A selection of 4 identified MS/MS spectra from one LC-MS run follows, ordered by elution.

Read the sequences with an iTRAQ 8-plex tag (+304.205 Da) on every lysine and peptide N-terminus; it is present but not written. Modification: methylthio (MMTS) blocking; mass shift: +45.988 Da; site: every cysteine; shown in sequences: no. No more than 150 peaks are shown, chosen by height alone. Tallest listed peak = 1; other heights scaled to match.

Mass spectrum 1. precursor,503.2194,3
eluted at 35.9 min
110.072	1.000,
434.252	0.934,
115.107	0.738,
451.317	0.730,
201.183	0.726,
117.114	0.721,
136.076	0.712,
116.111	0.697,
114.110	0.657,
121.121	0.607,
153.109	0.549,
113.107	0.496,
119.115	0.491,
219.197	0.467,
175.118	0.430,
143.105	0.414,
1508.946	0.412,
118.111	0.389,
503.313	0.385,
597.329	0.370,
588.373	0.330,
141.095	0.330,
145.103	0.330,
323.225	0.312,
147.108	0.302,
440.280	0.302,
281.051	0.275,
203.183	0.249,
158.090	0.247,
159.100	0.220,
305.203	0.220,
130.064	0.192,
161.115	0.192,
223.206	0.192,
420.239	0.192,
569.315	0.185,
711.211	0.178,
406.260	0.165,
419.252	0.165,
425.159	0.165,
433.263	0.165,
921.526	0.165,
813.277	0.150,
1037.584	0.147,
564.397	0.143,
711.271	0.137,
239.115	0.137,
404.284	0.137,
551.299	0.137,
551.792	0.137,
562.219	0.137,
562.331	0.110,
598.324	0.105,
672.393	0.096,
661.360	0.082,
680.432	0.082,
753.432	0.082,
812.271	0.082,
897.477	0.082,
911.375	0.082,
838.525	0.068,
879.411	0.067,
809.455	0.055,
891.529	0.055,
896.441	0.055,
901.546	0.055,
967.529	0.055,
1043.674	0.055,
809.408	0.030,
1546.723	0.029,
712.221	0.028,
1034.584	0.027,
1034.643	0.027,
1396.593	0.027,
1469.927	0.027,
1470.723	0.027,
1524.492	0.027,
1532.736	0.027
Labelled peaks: H immonium 110.072 | tag reporter 113.107 | tag reporter 114.110 | tag reporter 115.107 | tag reporter 116.111 | tag reporter 117.114 | tag reporter 118.111 | tag reporter 119.115 | tag reporter 121.121 | Y immonium 136.076 | y1-17 158.090 | y1 175.118 | a1 406.260 | y3 425.159 | b1 434.252 | y4 562.219 | a2 569.315 | y5 711.211 | y5 iso1 712.221 | y6 812.271
ID: EYVTCHTCR (0.99)
Measured neutral mass: 1506.636 Da

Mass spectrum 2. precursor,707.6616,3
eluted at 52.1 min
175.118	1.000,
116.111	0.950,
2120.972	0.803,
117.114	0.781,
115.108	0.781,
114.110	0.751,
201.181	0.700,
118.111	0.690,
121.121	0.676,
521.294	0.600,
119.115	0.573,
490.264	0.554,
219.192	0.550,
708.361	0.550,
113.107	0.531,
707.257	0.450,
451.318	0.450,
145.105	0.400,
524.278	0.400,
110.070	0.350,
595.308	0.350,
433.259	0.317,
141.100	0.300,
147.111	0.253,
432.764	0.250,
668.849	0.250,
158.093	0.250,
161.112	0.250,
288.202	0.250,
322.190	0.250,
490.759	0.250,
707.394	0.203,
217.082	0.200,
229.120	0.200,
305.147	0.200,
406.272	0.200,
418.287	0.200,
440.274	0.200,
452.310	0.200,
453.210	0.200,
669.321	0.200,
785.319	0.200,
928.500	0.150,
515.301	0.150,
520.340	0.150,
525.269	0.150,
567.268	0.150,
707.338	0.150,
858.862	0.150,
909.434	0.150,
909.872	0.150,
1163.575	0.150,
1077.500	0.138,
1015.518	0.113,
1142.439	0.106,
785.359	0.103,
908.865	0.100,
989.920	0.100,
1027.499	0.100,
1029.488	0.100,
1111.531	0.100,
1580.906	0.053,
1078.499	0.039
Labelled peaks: tag reporter 113.107 | tag reporter 114.110 | tag reporter 115.108 | tag reporter 116.111 | tag reporter 117.114 | tag reporter 118.111 | tag reporter 119.115 | tag reporter 121.121 | y1-17 158.093 | y1 175.118 | y2 322.190 | b1 406.272 | y8^2 490.264 | b2 521.294 | y4 524.278 | y5 595.308 | y11^2 668.849 | b4 785.319
ID: TDCDIEDDRLAAMFR (0.90)
Measured neutral mass: 2119.963 Da

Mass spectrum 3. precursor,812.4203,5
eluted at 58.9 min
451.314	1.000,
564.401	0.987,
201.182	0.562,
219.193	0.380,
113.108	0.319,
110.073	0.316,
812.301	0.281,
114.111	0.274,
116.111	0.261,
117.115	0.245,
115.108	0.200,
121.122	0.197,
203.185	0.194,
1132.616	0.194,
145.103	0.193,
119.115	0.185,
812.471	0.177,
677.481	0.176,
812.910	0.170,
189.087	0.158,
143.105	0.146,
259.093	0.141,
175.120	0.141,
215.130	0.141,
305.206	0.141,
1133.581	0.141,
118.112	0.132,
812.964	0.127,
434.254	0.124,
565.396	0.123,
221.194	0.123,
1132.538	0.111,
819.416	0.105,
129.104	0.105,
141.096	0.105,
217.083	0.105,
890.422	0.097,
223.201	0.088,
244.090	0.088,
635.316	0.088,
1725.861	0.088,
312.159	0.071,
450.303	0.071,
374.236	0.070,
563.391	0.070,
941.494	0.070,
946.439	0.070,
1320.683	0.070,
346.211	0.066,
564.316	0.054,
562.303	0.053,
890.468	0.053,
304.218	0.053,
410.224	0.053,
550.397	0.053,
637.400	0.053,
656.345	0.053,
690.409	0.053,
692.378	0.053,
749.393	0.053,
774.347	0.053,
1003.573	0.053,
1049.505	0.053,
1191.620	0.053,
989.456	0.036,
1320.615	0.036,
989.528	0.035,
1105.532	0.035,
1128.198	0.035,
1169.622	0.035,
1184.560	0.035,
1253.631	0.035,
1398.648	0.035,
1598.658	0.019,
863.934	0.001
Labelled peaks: H immonium 110.073 | tag reporter 113.108 | tag reporter 114.111 | tag reporter 115.108 | tag reporter 116.111 | tag reporter 117.115 | tag reporter 118.112 | tag reporter 119.115 | tag reporter 121.122 | b1 434.254 | y1 451.314 | b2 562.303 | y2 564.401 | b8^2 635.316 | y3 677.481 | b10^2 749.393 | b4 819.416 | b5 890.468 | b16^2 1105.532 | b12 1725.861
ID: EQQEAIEHIDEVQNEIDRLNEQASEEILK (0.90)
Measured neutral mass: 4057.065 Da

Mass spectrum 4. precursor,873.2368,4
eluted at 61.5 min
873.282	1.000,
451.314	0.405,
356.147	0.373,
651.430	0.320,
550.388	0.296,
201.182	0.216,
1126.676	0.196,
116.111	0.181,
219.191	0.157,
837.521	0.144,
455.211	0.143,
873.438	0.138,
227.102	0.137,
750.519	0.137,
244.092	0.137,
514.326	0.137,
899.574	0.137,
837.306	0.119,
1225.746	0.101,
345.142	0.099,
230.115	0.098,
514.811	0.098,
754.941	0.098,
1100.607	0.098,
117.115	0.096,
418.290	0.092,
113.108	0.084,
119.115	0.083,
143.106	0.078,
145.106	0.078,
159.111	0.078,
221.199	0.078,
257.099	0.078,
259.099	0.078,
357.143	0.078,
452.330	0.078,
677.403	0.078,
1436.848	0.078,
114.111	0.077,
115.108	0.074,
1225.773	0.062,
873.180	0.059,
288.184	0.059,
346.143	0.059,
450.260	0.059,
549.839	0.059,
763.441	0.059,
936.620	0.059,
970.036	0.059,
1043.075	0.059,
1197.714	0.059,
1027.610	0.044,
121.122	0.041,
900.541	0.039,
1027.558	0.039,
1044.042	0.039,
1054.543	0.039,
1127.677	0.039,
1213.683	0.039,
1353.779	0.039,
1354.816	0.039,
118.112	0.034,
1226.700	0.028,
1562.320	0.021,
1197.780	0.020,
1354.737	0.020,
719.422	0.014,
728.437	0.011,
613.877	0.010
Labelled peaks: tag reporter 113.108 | tag reporter 114.111 | tag reporter 115.108 | tag reporter 116.111 | tag reporter 117.115 | tag reporter 118.112 | tag reporter 119.115 | tag reporter 121.122 | y1 451.314 | PEEV internal 455.211 | y2 550.388 | y3 651.430 | b9^2 677.403 | b10-17^2 719.422 | b11-17^2 754.941 | b11^2 763.441 | y5 837.521 | b15-17^2 970.036 | b6 1027.610 | b7 1126.676 | b7 iso1 1127.677 | b8 1225.746 | b9 1353.779 | b10-18 1436.848
ID: RPLIDQVVQTALSETQDPEEVSVTVK (0.90)
Measured neutral mass: 3488.918 Da

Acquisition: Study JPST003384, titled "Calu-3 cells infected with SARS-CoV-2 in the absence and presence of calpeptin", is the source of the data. The material is from Homo sapiens. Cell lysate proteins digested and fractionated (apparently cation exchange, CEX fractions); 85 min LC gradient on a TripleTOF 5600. Conditions of this sample: strain: Calu-3; material: cells. Protein digestion was performed with trypsin. Acquisition was done on TripleTOF 5600.